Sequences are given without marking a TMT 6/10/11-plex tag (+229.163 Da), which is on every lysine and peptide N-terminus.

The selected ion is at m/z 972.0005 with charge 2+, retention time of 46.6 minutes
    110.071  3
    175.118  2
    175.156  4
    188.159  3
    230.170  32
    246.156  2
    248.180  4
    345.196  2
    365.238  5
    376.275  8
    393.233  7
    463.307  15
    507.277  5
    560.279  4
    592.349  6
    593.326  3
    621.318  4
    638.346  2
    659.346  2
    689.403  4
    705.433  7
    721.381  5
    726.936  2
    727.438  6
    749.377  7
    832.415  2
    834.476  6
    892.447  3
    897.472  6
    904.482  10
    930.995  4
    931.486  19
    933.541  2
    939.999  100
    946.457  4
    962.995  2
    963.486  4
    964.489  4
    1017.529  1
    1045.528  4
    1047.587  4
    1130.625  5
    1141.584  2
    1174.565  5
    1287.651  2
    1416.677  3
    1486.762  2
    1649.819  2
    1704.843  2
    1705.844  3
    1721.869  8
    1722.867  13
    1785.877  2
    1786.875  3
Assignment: YNNQM[Oxidation]NVELESK, probability 0.99
Modifications: oxidation on M5 | Formula: C77[13C]8H137N19[15N]2O28S | Precursor mass error: -0.4 ppm | Matched intensity: 66% | Backbone bonds with an ion: 11 of 11 | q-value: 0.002 | Organism: Plasmodium falciparum | Observed mass: 1941.986 Da | Order taken from the database: none
Labelled peaks: precursor-CH4SO++ (939.999), cleaved tag (230.170), y2+ (463.307), y1+ (376.275), y4+ (705.433), b1+ (393.233), b4+ (749.377), y5+ (834.476), y3+ (592.349), b8-CH4SO+ (1174.565), y8-CH4SO+ (1130.625), a1+ (365.238), a4+ (721.381), b2+ (507.277), b3+ (621.318), b6-CH4SO+ (946.457), y7+ (1047.587), b7-CH4SO+ (1045.528), precursor-NH3++ (963.486), a3+ (593.326), precursor-H2O++ (962.995), y11-CH4SO+ (1486.762), b5-CH4SO+ (832.415), y6+ (933.541), b9-CH4SO+ (1287.651)

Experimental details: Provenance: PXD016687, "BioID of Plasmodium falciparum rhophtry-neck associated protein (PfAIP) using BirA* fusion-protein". This one is from Plasmodium falciparum. The sample: material: schizont-infected erythrocytes; genotype: PfAIP-2xFKBP-GFP with mCherry-FRB-BirA* ligase; extract: streptavidin enrichment of biotinylated proteins; method: TMT labelling, nanoLC-MS/MS Q Exactive Plus, positive DDA; mixed samples: rapalog-treated and untreated. Proteins were cut into peptides with trypsin.